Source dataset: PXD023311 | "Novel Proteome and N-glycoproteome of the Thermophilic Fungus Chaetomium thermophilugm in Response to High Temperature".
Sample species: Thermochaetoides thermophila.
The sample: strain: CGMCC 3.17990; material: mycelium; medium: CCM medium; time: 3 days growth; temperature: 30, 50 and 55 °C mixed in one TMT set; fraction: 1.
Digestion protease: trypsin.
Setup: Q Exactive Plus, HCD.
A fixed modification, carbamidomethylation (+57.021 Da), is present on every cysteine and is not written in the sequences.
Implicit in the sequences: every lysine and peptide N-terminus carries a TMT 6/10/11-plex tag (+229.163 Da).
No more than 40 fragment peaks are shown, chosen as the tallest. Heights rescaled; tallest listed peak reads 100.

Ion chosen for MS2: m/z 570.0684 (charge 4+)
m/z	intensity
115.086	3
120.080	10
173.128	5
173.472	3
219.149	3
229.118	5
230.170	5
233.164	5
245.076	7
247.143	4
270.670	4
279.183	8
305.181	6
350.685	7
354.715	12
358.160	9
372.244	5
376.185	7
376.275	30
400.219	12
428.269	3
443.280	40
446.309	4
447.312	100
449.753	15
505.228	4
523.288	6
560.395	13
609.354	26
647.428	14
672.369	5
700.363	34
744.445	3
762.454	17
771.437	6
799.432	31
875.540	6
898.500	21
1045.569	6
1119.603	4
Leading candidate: AAAPCVVFLDELDSIAK (prob. 0.99)
Mods: only the fixed ones
Intensity explained: 76%
Cleavages seen: 13 of 16
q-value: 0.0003
From protein: Putative cell division control protein (CTHT_0027280, G0S6Y2)
Measured neutral mass: 2276.244 Da
Residues whose order the peaks leave open: A1-A2, P4-C5, D10-E11
What each peak is:
120.080 immonium F
219.149 int. VF-CO
229.118 int. LD
230.170 intact tag
245.076 int. DE
247.143 int. VF
358.160 int. LDE
372.244 b2
376.185 int. FLD
376.275 y1
443.280 b3
447.312 y2
505.228 int. FLDE
560.395 y3
647.428 y4
672.369 a5
700.363 b5
744.445 y5-H2O
762.454 y5
771.437 a6
799.432 b6
875.540 y6
898.500 b7
1045.569 b8
1119.603 y8